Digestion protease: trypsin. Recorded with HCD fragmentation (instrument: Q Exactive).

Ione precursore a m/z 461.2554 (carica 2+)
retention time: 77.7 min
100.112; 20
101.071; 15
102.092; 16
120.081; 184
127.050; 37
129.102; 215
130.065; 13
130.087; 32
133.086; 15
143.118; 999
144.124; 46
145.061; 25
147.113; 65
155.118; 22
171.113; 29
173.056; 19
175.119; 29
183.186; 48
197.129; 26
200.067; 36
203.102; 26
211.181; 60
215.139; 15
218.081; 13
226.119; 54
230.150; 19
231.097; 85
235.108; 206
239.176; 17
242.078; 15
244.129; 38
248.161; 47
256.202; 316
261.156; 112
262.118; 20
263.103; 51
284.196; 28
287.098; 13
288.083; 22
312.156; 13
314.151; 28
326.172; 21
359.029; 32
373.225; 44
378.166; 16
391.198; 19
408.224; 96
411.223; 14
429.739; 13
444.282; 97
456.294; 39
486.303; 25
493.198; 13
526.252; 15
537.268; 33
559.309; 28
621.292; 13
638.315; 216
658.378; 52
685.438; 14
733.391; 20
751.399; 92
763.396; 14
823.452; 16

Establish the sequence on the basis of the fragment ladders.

The precursor has m/z 461.2554 and charge 2+, which gives a neutral mass of 920.496 Da.

Series: y; read from: C-terminus; start: water plus a proton (19.018):
y1 147.113: +128.095 = K
y2 261.156: +114.043 = N
y3 408.224: +147.068 = F
y4 537.268: +129.044 = E
y5 638.315: +101.047 = T
y6 751.399: +113.084 = L/I
Remainder from the last y ion to MH+: 170.10 = L/I with the terminal +57.02

The b series is read from the N-terminus and starts from a proton (1.007):
b1 171.113: +170.106 = L/I with the terminal +57.02
b2 284.196: +113.083 = L/I

Spectrum assigned to (cam)-LLTEFNK (calc. 920.497 Da). The masses do not tell L from I, so that choice is not read from the ladders.

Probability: 90%
Peak identities: Imm-F (120.081), y1-H2O (129.102), y1-NH3 (130.087), a1 (143.118), y1 (147.113), b1 (171.113), LT-H2O internal (197.129), TE-CO internal (203.102), LT internal (215.139), TE internal (231.097), y2-NH3 (244.129), a2 (256.202), y2 (261.156), FN internal (262.118), b2 (284.196), TEF internal (378.166), y3-NH3 (391.198), y3 (408.224), y4 (537.268), y5-NH3 (621.292), y5 (638.315), y6-H2O (733.391), y6 (751.399)